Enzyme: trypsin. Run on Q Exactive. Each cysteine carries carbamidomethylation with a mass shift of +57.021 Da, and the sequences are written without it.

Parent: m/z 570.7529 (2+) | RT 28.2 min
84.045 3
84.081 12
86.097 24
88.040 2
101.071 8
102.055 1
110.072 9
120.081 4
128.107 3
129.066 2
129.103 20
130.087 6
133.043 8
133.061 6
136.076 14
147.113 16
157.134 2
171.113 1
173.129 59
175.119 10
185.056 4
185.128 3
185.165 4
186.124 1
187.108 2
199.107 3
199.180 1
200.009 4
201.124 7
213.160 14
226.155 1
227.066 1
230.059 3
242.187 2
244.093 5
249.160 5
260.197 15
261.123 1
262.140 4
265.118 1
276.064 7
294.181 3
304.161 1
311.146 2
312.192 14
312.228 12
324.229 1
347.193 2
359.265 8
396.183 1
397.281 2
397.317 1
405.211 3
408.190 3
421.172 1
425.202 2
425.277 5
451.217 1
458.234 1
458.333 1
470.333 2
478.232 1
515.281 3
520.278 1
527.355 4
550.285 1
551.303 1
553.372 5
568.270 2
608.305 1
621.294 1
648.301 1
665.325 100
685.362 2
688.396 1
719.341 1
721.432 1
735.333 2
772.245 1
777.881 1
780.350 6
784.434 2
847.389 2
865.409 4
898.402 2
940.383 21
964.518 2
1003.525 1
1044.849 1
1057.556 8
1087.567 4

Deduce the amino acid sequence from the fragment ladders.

From precursor m/z 570.7529 and charge 2+, the neutral mass comes to 1139.491 Da.

The y ions, taken from the C-terminus, build up from water plus a proton (19.018):
y1 175.119: +156.101 = R
y2 304.161: +129.042 = E
y3 405.211: +101.050 = T
y4 568.270: +163.059 = Y
y5 665.325: +97.055 = P
y6 780.350: +115.025 = D
y7 940.383: +160.033 = C(+57.02)
Taking the last y ion from MH+ leaves 200.12 = a gap (could be L/I + S, or T + V, in either order)

These singly charged ions give only part of the sequence: <gap 200.12>CDPYTER.

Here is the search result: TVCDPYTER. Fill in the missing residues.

Gap 200.12 -> TV (200.116)
Its calculated mass is 1139.492 Da, and the precursor gives 1139.491.

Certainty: 99%
Labelled peaks:
y5 665.325
a2 173.129
y7 940.383
Imm-Y 136.076
y1 175.119
Imm-C(cam) 133.043
b2 201.124
internal CD 276.064
y6 780.350
Imm-E-H2O 84.045
y3 405.211
Imm-D 88.040
y4 568.270
y5-NH3 648.301
y2 304.161
Imm-E 102.055
internal PY 261.123
internal YT 265.118